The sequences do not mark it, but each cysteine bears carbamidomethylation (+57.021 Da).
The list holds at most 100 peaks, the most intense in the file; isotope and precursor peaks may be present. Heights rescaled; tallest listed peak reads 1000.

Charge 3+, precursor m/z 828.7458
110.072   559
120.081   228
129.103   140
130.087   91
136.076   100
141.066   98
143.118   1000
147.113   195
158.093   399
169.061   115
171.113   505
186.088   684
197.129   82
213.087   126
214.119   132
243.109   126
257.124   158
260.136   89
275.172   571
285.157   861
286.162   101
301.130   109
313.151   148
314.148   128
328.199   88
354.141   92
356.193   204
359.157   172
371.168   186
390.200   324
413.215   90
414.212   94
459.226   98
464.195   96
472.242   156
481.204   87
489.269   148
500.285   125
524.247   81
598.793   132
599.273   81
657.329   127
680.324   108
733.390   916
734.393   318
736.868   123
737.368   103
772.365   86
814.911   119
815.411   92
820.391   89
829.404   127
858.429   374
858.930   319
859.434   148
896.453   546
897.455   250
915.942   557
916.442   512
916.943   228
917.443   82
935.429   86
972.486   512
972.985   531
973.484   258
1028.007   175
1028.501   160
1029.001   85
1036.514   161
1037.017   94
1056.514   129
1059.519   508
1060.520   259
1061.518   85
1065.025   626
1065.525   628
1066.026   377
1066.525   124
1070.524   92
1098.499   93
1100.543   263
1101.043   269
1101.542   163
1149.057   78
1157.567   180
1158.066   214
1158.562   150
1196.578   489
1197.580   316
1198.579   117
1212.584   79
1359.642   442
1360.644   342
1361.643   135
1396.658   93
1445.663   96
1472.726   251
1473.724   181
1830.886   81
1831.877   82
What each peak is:
mz,ion
110.072,imm H
120.081,imm F
129.103,y1-H2O
130.087,y1-NH3
136.076,imm Y
143.118,a2
147.113,y1
158.093,int NA-CO
171.113,b2
186.088,int NA
214.119,int VN
243.109,int NAG
257.124,int AGQ
275.172,y3
285.157,b3
286.162,b3+i
301.130,int YH
328.199,a4
356.193,b4
359.157,int DSGV
371.168,int NAGQ
390.200,y4
413.215,b5
414.212,int IYH
459.226,int PFVD
464.195,int YHY
472.242,y5-NH3
489.269,y5
524.247,b6-NH3
598.793,y10^2
680.324,y11^2
733.390,y7
734.393,y7+i
736.868,y12^2
737.368,y12^2+i
814.911,y14^2
815.411,y14^2+i
858.429,y15^2
858.930,y15^2+i
859.434,y15^2+2i
896.453,y8
897.455,y8+i
915.942,y16^2
916.442,y16^2+i
916.943,y16^2+2i
917.443,y16^2+3i
972.486,y17^2
972.985,y17^2+i
973.484,y17^2+2i
1028.007,y18-NH3^2
1028.501,y18-NH3^2+i
1029.001,y18-NH3^2+2i
1036.514,y18^2
1037.017,y18^2+i
1056.514,y19-NH3^2
1059.519,y9
1060.520,y9+i
1061.518,y9+2i
1065.025,y19^2
1065.525,y19^2+i
1066.026,y19^2+2i
1066.525,y19^2+3i
1100.543,y20^2
1101.043,y20^2+i
1101.542,y20^2+2i
1149.057,y21-NH3^2
1157.567,y21^2
1158.066,y21^2+i
1158.562,y21^2+2i
1196.578,y10
1197.580,y10+i
1198.579,y10+2i
1359.642,y11
1360.644,y11+i
1361.643,y11+2i
1472.726,y12
1473.724,y12+i
1830.886,y16
1831.877,y16+i
Best hit: AVNAGQIDSGVIYHYYPFVDGAK (99%)
Mods: none
Molecular formula: C115H166N28O34
Calculated mass: 2483.2121 Da
Error: +1.4 ppm
Share of listed intensity explained: 91%
Bond coverage: 18 of 22
Order not shown by the fragments: A1-V2, G10-V11, P17-F18, G21-A22

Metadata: The digest was prepared with trypsin. These are HCD spectra acquired on Orbitrap Fusion Lumos.